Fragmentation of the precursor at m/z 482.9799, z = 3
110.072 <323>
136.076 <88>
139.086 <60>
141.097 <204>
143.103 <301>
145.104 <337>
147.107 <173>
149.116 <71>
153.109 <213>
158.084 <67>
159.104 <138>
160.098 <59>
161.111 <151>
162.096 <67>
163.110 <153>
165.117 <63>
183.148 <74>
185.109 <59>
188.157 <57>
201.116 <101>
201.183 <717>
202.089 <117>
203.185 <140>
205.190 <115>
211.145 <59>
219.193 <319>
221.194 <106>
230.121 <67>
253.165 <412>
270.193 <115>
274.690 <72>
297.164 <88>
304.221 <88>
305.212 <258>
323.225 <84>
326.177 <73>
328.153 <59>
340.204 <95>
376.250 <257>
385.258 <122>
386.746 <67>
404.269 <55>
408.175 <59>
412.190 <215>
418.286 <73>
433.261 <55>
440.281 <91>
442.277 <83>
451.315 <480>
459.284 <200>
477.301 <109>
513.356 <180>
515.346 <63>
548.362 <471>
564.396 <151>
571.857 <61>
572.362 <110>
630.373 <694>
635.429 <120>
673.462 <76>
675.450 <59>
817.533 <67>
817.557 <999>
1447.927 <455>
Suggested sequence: no peptide assigned

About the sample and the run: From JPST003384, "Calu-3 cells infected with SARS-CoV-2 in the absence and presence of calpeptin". Organism: Homo sapiens. Recorded for this sample: strain: Calu-3; material: cells. Digested with trypsin. The mass spectrometer used for acquisition was TripleTOF 5600.